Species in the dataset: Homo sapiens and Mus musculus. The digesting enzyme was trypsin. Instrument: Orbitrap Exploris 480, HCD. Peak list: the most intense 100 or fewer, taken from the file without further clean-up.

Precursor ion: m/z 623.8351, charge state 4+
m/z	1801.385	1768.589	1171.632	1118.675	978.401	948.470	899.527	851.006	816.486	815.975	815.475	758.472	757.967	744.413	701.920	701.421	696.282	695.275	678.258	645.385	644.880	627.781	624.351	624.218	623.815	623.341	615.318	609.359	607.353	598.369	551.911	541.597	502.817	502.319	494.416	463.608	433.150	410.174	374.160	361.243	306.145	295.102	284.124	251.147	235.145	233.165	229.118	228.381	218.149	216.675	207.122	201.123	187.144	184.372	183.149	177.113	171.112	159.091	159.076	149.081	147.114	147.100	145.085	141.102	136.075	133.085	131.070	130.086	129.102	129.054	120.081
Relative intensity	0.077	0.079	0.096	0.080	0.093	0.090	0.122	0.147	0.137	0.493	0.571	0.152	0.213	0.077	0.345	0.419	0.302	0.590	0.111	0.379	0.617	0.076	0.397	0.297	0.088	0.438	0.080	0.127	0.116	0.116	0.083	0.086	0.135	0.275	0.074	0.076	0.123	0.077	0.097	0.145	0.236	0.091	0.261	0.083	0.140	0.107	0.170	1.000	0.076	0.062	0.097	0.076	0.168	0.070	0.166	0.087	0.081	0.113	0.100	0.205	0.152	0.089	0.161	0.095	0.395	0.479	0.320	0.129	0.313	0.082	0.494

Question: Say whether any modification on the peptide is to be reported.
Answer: Yes, the peptide has oxidation on M3.

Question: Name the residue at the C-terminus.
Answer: Lysine, K.

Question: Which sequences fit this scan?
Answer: YVM(ox)GNNPADLLAVDSRTGKLTLK
Confidence: near certain, 99%

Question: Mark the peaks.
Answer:
  129.102 y1-H2O
  130.086 y1-NH3
  136.075 imm Y
  147.114 y1
  235.145 a2
  284.124 internal PAD
  361.243 y3
  410.174 b3
  433.150 internal M(ox)GNN
  502.319 y9²⁺
  502.817 y9²⁺ iso1
  609.359 y11²⁺
  644.880 y12²⁺
  645.385 y12²⁺ iso1
  678.258 b6-NH3
  695.275 b6
  696.282 b6 iso1
  701.421 y13²⁺
  701.920 y13²⁺ iso1
  757.967 y14²⁺
  758.472 y14²⁺ iso1
  815.475 y15²⁺
  815.975 y15²⁺ iso1
  851.006 y16²⁺
  899.527 y17²⁺
  978.401 b9
  1118.675 y10

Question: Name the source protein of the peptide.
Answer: Desmoglein-1 (DSG1, Q02413, Homo sapiens), residues 423 to 445.

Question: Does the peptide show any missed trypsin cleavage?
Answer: Yes: after R16 and K19 (2 in all).

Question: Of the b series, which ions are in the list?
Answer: b3, b6 and b9.

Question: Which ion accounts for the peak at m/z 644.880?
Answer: For m/z 644.880, the assignment is y12²⁺: the last 12 residues (AVDSRTGKLTLK), charge 2+.